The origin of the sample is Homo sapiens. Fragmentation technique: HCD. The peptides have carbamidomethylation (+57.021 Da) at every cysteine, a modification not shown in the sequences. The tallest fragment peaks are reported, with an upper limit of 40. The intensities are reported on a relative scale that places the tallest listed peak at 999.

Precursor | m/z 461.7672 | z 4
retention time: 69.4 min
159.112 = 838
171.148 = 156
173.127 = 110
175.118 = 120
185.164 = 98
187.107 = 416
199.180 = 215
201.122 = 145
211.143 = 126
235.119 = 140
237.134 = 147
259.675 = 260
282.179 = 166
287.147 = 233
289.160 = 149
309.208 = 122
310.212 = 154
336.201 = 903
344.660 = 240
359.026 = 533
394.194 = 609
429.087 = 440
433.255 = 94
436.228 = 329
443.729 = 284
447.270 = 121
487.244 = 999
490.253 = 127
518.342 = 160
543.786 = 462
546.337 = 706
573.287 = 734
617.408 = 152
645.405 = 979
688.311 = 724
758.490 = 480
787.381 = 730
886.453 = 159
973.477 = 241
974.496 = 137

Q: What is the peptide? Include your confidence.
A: VVHPLVLLSVVDHFNR
Conf.: very strong
Next best: -

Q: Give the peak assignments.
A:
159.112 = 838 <SV-CO internal>
171.148 = 156 <a2+>
173.127 = 110 <LS-CO internal>
175.118 = 120 <y1+>
185.164 = 98 <?>
187.107 = 416 <SV internal>
199.180 = 215 <?>
201.122 = 145 <LS internal>
211.143 = 126 <PL internal>
235.119 = 140 <HP internal>
237.134 = 147 <VH internal>
259.675 = 260 <?>
282.179 = 166 <?>
287.147 = 233 <y4++>
289.160 = 149 <y2+>
309.208 = 122 <?>
310.212 = 154 <PLV internal>
336.201 = 903 <b3+>
344.660 = 240 <y5++>
359.026 = 533 <?>
394.194 = 609 <y6++>
429.087 = 440 <?>
433.255 = 94 <b4+>
436.228 = 329 <y3+>
443.729 = 284 <y7++>
447.270 = 121 <VHPL internal>
487.244 = 999 <y8++>
490.253 = 127 <?>
518.342 = 160 <a5+>
543.786 = 462 <y9++>
546.337 = 706 <b5+>
573.287 = 734 <y4+>
617.408 = 152 <a6+>
645.405 = 979 <b6+>
688.311 = 724 <y5+>
758.490 = 480 <b7+>
787.381 = 730 <y6+>
886.453 = 159 <y7+>
973.477 = 241 <y8+>
974.496 = 137 <?>

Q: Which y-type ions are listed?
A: y1, y2, y3, y4, y5, y6, y7, y8 and y9.

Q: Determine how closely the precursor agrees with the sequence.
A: Error -3.9 ppm vs. calculated m/z 461.7690.